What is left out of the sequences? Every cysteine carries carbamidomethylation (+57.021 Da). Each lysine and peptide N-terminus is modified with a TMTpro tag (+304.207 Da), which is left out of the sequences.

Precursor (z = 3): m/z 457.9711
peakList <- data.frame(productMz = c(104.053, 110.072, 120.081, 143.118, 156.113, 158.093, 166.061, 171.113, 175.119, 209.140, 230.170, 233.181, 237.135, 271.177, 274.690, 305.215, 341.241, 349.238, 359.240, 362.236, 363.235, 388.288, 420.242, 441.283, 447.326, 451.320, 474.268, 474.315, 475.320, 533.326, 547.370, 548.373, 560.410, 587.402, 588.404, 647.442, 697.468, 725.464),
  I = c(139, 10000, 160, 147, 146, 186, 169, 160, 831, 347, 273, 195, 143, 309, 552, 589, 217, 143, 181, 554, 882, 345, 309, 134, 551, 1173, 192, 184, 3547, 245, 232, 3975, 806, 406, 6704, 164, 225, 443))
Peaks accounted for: {"110.072": "imm. H", "209.140": "int. HV-CO", "237.135": "int. HV", "274.690": "y2++", "305.215": "tag ion", "362.236": "b1", "363.235": "b4++", "447.326": "a2", "451.320": "y1", "475.320": "b2", "548.373": "y2", "560.410": "a3", "588.404": "b3", "647.442": "y3", "697.468": "a4", "725.464": "b4"}
Proposed peptide: GLIHVPK, probability 98%
Modified residues: only the fixed ones
Theoretical neutral mass: 1370.8895 Da
Error: +1.4 ppm
Share of listed intensity explained: 85%
Cleavages seen: 6 of 6

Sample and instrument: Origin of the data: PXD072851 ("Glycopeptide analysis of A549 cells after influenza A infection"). Experimental condition: organism: Homo sapiens; influenza A virus; strain: A549; material: cells; fraction: F13. The digestion used trypsin. Fragmentation | HCD.